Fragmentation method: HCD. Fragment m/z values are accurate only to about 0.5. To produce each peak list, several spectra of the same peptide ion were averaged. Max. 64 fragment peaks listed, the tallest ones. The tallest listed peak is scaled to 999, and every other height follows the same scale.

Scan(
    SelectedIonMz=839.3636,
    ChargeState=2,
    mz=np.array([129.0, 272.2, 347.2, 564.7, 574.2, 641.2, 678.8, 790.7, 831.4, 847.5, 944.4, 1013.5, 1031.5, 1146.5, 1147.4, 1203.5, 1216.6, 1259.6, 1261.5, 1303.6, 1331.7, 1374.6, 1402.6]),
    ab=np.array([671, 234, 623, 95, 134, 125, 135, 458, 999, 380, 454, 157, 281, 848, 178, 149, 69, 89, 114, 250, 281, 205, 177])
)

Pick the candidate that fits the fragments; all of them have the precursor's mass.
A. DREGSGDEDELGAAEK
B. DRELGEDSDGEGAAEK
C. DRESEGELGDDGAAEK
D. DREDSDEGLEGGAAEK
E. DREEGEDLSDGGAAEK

E - DREEGEDLSDGGAAEK. Compare the matched b and y ions: 5 for A, 5 for B, 5 for C, 9 for D and 11 for E.

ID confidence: 99%
Ion assignments: 129.0 y1-H2O; 272.2 b2; 347.2 y3; 831.4 b7; 847.5 y9; 944.4 b8; 1013.5 b9-H2O; 1031.5 b9; 1146.5 b10; 1147.4 b10 iso1; 1203.5 b11; 1259.6 y13-H2O; 1303.6 a13; 1331.7 b13; 1374.6 a14; 1402.6 b14